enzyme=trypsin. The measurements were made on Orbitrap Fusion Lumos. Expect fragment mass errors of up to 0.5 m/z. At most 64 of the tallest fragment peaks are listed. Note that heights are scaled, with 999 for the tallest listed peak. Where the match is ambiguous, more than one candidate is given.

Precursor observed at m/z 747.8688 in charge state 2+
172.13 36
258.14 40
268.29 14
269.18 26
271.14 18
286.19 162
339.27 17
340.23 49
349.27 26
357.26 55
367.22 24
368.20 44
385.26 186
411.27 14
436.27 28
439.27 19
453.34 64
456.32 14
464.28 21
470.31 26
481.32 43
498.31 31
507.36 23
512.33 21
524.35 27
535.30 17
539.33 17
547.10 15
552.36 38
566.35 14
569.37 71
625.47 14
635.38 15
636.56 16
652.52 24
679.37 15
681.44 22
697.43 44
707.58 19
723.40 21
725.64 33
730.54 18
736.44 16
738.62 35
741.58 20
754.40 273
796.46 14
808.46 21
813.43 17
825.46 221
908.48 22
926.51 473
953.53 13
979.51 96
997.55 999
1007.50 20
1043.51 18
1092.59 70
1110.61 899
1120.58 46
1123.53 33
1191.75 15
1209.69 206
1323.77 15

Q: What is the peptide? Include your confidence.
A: NGNVIATAGQGYSSR [0.99]

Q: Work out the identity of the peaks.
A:
349.27 → y3
512.33 → y4
697.43 → y6
754.40 → y7
825.46 → y8
926.51 → y9
997.55 → y10
1110.61 → y11
1209.69 → y12
172.13 → b2
286.19 → b3
385.26 → b4
498.31 → b5
808.46 → y8-NH3
979.51 → y10-H2O
1092.59 → y11-H2O
269.18 → b3-NH3
367.22 → b4-H2O
368.20 → b4-NH3
481.32 → b5-NH3
652.52 → b7-H2O
723.40 → b8-H2O
258.14 → a3
357.26 → a4
470.31 → a5

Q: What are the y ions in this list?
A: y3, y4, y6, y7, y8, y9, y10, y11 and y12.

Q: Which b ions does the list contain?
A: b2, b3, b4 and b5.